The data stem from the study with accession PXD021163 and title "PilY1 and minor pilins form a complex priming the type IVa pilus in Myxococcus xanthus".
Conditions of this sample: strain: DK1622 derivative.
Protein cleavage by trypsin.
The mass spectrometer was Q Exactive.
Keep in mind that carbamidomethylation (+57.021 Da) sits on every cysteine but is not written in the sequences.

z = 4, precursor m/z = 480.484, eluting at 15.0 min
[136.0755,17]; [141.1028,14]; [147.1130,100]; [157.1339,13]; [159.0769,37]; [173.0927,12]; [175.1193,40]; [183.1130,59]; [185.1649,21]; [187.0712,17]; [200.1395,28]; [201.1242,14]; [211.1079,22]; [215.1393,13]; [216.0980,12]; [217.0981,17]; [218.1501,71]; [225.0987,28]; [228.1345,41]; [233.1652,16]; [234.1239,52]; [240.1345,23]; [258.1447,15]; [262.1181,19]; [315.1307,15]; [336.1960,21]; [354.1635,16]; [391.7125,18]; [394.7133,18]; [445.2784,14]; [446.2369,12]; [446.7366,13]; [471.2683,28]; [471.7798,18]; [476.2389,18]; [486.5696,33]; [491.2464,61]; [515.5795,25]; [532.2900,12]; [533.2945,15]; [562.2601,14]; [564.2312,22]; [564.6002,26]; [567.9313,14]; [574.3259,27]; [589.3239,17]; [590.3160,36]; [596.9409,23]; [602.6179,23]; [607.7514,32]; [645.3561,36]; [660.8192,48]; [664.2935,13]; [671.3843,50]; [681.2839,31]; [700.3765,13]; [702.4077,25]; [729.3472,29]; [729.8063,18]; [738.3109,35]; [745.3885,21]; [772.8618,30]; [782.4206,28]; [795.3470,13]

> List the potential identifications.
LNFSHGSHEQHAENIAK
P(correct): 0.99
Could also be: none found

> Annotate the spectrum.
147.11 [y1]; 218.15 [y2]; 660.82 [y12^2]; 228.13 [b2]; 645.36 [y6]; 486.57 [y13^3]; 772.86 [y14^2]; 729.35 [y13^2]; 782.42 [y7]; 200.14 [a2]; 574.33 [y5]; 564.60 [y15^3]; 515.58 [y14^3]; 602.62 [y16^3]; 211.11 [b2-NH3]; 391.71 [y7^2]; 315.13 [internal-AEN]; 445.28 [y4]; 201.12 [y2-NH3]; 567.93 [b15^3]; 446.74 [y8-H2O^2]; 664.29 [b12-H2O^2]

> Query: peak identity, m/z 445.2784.
What appears at m/z 445.2784 is y4, namely the last 4 residues (NIAK), charge 1+.

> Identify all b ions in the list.
b2 and b15.

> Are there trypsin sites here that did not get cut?
The peptide contains none.